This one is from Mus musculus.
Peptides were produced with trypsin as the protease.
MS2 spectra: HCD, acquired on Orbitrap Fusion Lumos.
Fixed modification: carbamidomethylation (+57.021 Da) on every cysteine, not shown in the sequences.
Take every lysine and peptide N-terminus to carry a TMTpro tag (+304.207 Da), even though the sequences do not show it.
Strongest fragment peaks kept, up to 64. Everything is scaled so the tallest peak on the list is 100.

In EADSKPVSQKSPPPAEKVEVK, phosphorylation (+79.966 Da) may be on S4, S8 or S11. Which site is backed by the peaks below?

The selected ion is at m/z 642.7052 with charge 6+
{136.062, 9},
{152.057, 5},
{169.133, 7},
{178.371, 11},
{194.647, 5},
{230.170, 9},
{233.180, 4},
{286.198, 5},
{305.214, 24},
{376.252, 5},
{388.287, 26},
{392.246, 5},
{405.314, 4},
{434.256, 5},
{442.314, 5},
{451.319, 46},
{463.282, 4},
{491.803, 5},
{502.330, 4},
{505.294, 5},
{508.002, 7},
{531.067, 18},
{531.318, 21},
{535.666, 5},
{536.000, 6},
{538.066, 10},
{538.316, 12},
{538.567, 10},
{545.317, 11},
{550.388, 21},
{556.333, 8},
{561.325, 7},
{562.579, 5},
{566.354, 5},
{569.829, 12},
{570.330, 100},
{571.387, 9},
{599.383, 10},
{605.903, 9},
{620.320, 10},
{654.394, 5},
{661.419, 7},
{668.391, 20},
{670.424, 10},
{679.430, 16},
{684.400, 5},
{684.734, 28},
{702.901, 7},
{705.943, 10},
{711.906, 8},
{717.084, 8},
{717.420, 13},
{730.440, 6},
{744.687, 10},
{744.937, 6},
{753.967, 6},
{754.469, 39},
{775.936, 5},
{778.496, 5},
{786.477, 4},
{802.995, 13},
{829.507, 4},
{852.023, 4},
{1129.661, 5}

The modification is on S11: EADSKPVSQKS[Phospho]PPPAEKVEVK. Supporting ion data: b8++ at 711.906 and b9++ at 775.936. Fit: S11, not S8. Localization to S11 is in line with b5++ at 570.330, b7++ at 668.391 and b8++ at 711.906; localization to S4 is not.

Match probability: 90%
Other contenders: EADSKPVS[Phospho]QKSPPPAEKVEVK (confidence 10%)
Matched peaks under the best match:
* 570.330 = b5++
* 451.319 = y1+
* 754.469 = y8++
* 305.214 = whole tag
* 550.388 = y2+
* 668.391 = b7++
* 679.430 = y3+
* 802.995 = y9++
* 705.943 = y7++
* 670.424 = y6++
* 620.320 = b3+
* 605.903 = y5++
* 711.906 = b8++
* 561.325 = b5-H2O++
* 661.419 = y3-H2O+
* 702.901 = b8-H2O++
* 536.000 = y9+++ isotope
* 730.440 = internal-PAEK
* 505.294 = b2+
* 535.666 = y9+++
* 434.256 = b1+
* 778.496 = y4+
* 775.936 = b9++
* 829.507 = internal-PAEKV